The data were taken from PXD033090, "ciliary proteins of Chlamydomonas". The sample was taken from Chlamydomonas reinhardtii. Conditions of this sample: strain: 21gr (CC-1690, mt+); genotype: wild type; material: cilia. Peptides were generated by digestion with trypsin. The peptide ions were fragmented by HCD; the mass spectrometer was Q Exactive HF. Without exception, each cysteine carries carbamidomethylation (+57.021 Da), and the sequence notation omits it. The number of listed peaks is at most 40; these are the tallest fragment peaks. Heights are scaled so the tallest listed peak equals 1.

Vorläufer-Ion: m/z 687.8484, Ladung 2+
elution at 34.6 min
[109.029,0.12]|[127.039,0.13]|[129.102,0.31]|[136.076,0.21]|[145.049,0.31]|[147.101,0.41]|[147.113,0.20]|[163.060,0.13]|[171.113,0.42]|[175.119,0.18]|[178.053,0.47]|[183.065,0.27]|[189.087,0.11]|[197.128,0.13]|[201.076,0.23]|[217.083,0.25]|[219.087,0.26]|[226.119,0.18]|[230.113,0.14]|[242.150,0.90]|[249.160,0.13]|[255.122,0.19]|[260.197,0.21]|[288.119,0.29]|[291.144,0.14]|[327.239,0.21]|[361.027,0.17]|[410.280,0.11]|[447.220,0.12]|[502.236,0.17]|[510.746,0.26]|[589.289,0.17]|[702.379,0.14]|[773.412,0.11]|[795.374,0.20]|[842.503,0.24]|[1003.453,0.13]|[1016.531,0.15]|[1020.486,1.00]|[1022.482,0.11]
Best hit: SEAATAAAIAAGDGAK
P(correct): 0.99
Modifications: none | Share of listed intensity explained: 19% | Protein match: EF-hand domain-containing protein (CHLRE_07g314800v5, A0A2K3DIL5)
Matched peaks: {"147.113": "y1+", "447.220": "y5+", "589.289": "y7+", "702.379": "y8+", "773.412": "y9+", "1016.531": "y12+", "217.083": "b2+", "288.119": "b3+", "129.102": "y1-H2O+", "189.087": "a2+"}